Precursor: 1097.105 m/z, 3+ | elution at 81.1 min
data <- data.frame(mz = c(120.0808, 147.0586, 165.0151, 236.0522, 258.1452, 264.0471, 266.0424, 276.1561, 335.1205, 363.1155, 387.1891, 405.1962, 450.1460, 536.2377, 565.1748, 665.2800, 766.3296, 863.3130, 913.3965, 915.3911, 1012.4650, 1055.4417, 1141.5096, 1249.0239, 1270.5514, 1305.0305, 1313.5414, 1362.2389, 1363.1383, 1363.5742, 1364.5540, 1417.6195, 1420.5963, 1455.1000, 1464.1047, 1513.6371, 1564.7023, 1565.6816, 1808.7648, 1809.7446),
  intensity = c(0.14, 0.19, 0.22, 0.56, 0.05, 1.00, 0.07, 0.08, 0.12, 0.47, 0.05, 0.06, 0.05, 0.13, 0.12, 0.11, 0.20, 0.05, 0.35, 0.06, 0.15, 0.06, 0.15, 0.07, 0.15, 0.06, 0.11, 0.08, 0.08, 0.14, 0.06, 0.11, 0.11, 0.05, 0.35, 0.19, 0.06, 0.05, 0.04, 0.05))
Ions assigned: -
Peptide candidates: unidentified
Measured neutral mass: 3288.293 Da

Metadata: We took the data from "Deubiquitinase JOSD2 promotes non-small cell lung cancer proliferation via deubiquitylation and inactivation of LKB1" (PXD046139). The biological source of the sample is Homo sapiens. Digested with trypsin. Instrument: Q Exactive Plus; fragmentation: HCD.